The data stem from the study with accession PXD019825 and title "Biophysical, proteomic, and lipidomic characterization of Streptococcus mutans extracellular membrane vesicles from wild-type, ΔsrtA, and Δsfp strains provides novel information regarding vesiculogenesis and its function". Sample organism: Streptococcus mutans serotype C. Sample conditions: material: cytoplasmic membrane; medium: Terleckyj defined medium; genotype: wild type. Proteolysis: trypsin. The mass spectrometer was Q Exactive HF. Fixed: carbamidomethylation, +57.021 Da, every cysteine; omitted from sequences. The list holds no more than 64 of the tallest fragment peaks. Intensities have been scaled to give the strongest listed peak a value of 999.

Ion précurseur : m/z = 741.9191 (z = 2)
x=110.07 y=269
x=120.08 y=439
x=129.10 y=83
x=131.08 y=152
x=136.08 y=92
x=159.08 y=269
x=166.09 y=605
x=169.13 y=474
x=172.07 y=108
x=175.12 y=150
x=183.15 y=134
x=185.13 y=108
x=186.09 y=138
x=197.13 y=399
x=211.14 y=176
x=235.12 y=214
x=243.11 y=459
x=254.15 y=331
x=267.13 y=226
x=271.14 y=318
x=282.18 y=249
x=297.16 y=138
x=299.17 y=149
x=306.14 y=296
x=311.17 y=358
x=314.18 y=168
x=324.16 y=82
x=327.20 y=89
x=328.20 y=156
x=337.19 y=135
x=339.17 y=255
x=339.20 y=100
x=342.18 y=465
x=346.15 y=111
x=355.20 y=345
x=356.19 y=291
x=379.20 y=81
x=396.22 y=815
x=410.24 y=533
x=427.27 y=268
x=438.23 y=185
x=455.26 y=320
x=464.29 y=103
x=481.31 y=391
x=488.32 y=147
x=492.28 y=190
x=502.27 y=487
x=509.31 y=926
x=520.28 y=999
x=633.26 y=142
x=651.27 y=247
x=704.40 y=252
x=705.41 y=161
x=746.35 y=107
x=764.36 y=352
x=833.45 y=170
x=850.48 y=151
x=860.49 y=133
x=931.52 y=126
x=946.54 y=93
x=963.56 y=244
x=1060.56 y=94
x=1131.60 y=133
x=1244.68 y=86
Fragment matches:
166.09  y1 +F
267.13  y2 +T
324.16  y3 +G
520.28  y5 +PV
931.52  y9
271.14  b3 +VGN
342.18  b4 +A
455.26  b5 +L
850.48  b9
963.56  b10 +I
306.14  y3-H2O
502.27  y5-H2O
438.23  b5-NH3
833.45  b9-NH3
946.54  b10-NH3
129.10  a2
314.18  a4
427.27  a5
243.11  int GNA
254.15  int PVG
282.18  int ALP
299.17  int NAL
355.20  int PVGT
356.19  int GNAL
396.22  int NALP
509.31  int PLANI
120.08  immonium F
Peptide candidates:
  VGNALPLANIPVGTF (almost certain)
Formula: C69H111N17O19 | Precursor mass error: -0.4 ppm | Matched intensity: 56% | Bond coverage: 9 of 14 | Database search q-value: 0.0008 | Peptide ends: one end was not made by the enzyme | Residues whose order the peaks leave open: V1-N3, L7-N9, P11-V12